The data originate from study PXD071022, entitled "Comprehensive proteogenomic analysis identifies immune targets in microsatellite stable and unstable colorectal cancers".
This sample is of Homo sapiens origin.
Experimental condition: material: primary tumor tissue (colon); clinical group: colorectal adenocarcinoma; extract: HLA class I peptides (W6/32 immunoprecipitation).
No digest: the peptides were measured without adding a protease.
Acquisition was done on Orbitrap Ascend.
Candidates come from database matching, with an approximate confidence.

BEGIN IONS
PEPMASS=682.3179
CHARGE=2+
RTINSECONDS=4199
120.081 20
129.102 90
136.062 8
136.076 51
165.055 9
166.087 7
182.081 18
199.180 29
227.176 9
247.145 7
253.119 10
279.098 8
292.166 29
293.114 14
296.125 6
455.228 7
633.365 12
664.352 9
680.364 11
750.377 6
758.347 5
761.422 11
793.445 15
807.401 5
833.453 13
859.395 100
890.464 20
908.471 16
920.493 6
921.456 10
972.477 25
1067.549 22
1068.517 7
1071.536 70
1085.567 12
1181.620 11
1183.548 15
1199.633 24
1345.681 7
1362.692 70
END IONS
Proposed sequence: GKYSSNLGNFNY
Posterior probability: 90%
Other candidates: none in contention
PTMs: none; Precursor mass error: +0.6 ppm; Bonds covered: 5 of 11; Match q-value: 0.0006; Protein: Apoptosis inhibitor 5 (API5, Q9BZZ5); Species: Homo sapiens; Order not shown by the fragments: G1-L7
Matched peaks:
136.08 → Imm-Y
120.08 → Imm-F
182.08 → y1
921.46 → b9
279.10 → y2-17
1068.52 → b10
750.38 → b7
296.13 → y2
807.40 → b8
Probably mixed in: YKYDLKLQEY [z=2] - b2 292.17, b3 455.23, y5 680.36, y6 793.45, y7 908.47, y8 1071.54, b9 1181.62, y9 1199.63